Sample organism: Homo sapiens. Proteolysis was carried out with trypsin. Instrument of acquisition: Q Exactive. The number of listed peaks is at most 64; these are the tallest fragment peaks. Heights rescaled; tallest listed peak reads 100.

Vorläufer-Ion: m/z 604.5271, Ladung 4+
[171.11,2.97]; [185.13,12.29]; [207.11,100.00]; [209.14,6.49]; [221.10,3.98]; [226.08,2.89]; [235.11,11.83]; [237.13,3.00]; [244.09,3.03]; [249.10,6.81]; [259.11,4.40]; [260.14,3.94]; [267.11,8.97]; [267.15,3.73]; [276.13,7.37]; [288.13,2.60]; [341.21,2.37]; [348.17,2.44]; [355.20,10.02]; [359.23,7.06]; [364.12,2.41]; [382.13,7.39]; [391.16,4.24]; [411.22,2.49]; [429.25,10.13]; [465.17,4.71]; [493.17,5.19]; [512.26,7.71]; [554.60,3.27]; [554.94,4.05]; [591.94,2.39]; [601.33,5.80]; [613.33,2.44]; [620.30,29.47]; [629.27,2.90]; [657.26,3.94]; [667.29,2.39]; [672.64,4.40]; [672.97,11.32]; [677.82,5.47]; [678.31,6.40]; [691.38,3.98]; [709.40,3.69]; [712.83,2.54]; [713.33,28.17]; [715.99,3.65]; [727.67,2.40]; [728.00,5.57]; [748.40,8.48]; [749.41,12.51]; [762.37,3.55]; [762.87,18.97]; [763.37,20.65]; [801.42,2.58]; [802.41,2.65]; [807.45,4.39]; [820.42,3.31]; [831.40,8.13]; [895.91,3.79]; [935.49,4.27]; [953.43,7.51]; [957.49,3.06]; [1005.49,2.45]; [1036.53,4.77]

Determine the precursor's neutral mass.
2414.079 Da [(m/z − 1.00728) × 4].

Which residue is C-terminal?
R, arginine.

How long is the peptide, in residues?
Length: 20 residues.

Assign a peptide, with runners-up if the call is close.
SFFQDEHVADSENAENR(+10)PFR(+10)
Match confidence: 0.99

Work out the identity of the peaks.
ion	m/z
int. VA	171.11
y1	185.13
a2	207.11
int. HV-CO	209.14
b2	235.11
int. HV	237.13
int. QD	244.09
int. EH-H2O	249.10
int. EH	267.11
int. FQ	276.13
y5^2	355.20
int. DEH-H2O	364.12
int. DEH	382.13
int. FQD	391.16
y3	429.25
y8^2	512.26
y14^3	554.60
y14^3 isotope	554.94
y10^2	620.30
y11^2	677.82
y5	709.40
y12^2	713.33
y18^3	727.67
y18^3 isotope	728.00
y13^2	762.87
y13^2 isotope	763.37
y14^2	831.40
y15^2	895.91
y16^2	953.43

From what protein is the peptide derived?
Protein PRRC2B (PRRC2B, Q5JSZ5), residues 1281 to 1300.

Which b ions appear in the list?
b2.

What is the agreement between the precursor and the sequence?
Computed m/z 604.5270, giving +0.1 ppm error.